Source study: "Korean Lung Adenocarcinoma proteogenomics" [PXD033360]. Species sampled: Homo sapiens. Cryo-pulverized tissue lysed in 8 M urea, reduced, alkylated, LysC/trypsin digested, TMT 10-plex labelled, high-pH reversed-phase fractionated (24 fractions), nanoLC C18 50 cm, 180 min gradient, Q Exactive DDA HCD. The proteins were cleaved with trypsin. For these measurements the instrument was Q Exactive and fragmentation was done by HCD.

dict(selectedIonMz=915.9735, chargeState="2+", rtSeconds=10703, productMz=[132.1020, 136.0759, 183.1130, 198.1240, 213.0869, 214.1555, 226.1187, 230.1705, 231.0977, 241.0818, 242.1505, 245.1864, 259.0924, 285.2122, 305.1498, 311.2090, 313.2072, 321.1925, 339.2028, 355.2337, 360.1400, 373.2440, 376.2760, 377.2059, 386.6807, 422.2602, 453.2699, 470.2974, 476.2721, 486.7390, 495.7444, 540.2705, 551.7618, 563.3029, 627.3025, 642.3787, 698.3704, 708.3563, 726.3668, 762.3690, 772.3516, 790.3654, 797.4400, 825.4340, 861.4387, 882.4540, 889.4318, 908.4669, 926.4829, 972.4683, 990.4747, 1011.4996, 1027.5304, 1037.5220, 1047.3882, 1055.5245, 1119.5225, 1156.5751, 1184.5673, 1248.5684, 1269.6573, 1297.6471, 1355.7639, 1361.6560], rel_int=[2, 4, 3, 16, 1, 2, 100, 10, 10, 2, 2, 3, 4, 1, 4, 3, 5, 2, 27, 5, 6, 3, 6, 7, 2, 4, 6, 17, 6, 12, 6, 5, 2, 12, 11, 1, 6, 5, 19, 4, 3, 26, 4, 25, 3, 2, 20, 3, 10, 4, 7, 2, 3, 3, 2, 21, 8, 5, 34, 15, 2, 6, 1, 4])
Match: [+229.1629]-M[+15.9949]YSYVTEELPQLI
How sure: confident, 99%
Modified residues: a TMT 6/10/11-plex tag on the N-terminus and oxidation on M1
Monoisotopic mass: 1829.9324 Da
Precursor error: +0.0 ppm
Explained intensity: 60%
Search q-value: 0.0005
Species: Homo sapiens
Order not shown by the fragments: none
Assignments:
132.1020  y1
136.0759  imm. Y
230.1705  cleaved tag
245.1864  y2
339.2028  LPQ internal
355.2337  y3-H2O
360.1400  TEE internal
373.2440  y3
377.2059  b1
453.2699  y4-NH3
470.2974  y4
476.2721  b2-CH4SO
540.2705  b2
563.3029  b3-CH4SO
627.3025  b3
726.3668  b4-CH4SO
762.3690  a4
772.3516  b4-H2O
790.3654  b4
825.4340  b5-CH4SO
861.4387  a5
889.4318  b5
926.4829  b6-CH4SO
972.4683  b6-H2O
990.4747  b6
1055.5245  b7-CH4SO
1119.5225  b7
1184.5673  b8-CH4SO
1248.5684  b8
1297.6471  b9-CH4SO
1361.6560  b9